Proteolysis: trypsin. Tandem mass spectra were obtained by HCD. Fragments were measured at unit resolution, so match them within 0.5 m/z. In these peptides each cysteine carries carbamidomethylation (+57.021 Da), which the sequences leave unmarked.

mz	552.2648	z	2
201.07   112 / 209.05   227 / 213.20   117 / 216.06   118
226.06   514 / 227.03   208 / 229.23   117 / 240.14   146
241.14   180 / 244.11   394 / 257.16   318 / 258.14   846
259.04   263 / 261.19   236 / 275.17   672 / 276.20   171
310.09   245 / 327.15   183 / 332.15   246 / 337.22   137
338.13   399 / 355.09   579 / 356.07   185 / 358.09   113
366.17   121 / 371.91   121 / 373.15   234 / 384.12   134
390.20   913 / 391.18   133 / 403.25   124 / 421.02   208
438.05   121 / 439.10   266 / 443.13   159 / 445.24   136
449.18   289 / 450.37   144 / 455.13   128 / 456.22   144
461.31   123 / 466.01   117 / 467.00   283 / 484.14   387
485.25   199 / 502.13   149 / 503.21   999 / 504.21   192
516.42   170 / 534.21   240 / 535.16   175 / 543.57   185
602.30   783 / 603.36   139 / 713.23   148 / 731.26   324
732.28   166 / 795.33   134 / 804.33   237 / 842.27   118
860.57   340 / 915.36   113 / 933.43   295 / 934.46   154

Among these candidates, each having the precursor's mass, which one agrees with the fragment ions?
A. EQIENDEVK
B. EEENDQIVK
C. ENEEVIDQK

ENEEVIDQK, labeled C. Matched b and y fragment ions: 1 for A, 4 for B and 10 for C.

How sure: confident, 99%
Explained peaks: 216.06 -> a2; 226.06 -> b2-H2O; 244.11 -> b2; 257.16 -> y2-H2O; 258.14 -> y2-NH3; 275.17 -> y2; 355.09 -> b3-H2O; 366.17 -> y6++; 373.15 -> b3; 390.20 -> y3; 391.18 -> y3 isotope; 484.14 -> b4-H2O; 502.13 -> b4; 503.21 -> y4; 504.21 -> y4 isotope; 602.30 -> y5; 603.36 -> y5 isotope; 731.26 -> y6; 732.28 -> y6 isotope; 860.57 -> y7